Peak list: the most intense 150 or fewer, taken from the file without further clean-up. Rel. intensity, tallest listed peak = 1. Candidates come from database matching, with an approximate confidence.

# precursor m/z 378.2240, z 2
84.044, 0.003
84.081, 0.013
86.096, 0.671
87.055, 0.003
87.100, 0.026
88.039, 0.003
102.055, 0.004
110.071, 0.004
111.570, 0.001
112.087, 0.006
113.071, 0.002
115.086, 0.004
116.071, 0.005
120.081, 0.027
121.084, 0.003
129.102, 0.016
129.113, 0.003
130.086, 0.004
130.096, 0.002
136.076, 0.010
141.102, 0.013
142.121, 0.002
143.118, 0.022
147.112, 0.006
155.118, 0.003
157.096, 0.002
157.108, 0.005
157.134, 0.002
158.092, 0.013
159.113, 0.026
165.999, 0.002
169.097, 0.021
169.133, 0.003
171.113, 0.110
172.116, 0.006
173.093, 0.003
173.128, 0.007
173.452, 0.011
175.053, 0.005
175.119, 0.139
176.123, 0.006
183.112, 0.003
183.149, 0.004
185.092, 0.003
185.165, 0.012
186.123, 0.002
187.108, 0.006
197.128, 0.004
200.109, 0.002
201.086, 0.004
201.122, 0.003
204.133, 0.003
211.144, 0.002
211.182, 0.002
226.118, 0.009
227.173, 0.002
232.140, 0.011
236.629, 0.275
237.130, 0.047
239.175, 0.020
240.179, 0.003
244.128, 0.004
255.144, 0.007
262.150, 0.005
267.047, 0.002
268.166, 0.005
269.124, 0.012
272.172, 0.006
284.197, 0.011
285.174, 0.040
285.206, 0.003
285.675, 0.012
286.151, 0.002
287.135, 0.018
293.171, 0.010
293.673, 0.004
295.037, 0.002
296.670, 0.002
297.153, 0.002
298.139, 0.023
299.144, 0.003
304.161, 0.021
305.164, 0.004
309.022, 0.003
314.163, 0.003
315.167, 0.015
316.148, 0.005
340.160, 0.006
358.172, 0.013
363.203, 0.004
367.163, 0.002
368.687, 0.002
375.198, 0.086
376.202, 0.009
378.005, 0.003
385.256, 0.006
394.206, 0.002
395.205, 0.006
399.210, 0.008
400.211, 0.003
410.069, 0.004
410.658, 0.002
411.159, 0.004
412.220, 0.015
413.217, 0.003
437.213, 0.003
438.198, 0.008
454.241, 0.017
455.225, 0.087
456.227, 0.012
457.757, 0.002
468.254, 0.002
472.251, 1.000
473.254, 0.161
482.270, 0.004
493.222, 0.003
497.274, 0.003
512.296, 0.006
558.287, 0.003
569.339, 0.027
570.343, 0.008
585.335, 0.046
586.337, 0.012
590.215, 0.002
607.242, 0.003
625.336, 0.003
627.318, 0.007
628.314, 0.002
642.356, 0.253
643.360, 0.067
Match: IGIPAER, probability 99%
Monoisotopic mass: 754.4337 Da; Share of listed intensity explained: 86%; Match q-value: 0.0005; Measured neutral mass: 754.433 Da; Residues whose order the peaks leave open: none
Peak labels: {"472.25": "y4", "86.10": "immonium L/I", "236.63": "y4(2+)", "642.36": "y6", "473.25": "y4+i", "175.12": "y1", "171.11": "b2", "455.23": "y4-NH3", "375.20": "y3", "643.36": "y6+i", "237.13": "y4(2+)+i", "585.34": "y5", "87.10": "immonium L/I+i", "298.14": "internal-PAE", "143.12": "a2", "304.16": "y2", "169.10": "internal-PA", "287.14": "y2-NH3", "454.24": "y4-H2O", "141.10": "internal-PA-CO", "158.09": "y1-NH3", "358.17": "y3-NH3", "456.23": "y4-NH3+i", "586.34": "y5+i", "284.20": "b3", "293.17": "y5(2+)", "376.20": "y3+i", "176.12": "y1+i", "172.12": "b2+i", "112.09": "immonium R-NH3", "157.11": "y1-H2O", "268.17": "internal-GIP", "201.09": "internal-AE", "102.06": "immonium E", "305.16": "y2+i", "293.67": "y5(2+)+i", "183.15": "internal-IP-CO", "299.14": "internal-PAE+i", "84.04": "immonium E-H2O", "173.09": "internal-AE-CO", "129.11": "immonium R", "625.34": "y6-NH3", "286.15": "y2-H2O", "211.14": "internal-IP"}

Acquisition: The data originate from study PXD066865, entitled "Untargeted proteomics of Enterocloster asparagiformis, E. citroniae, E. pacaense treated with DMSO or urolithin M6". Anaerobic cultures treated 4 h with 50 µM urolithin M6 or DMSO; cells pelleted, PBS-washed, sonicated in Tris/NaCl lysis buffer with protease inhibitors; soluble proteins analysed by untargeted LC-MS/MS on an Orbitrap Fusion. The sample: material: cell lysate; treatment: vehicle (DMSO); time: 4 h. Cleavage enzyme: trypsin. The peptides were measured on Orbitrap Fusion.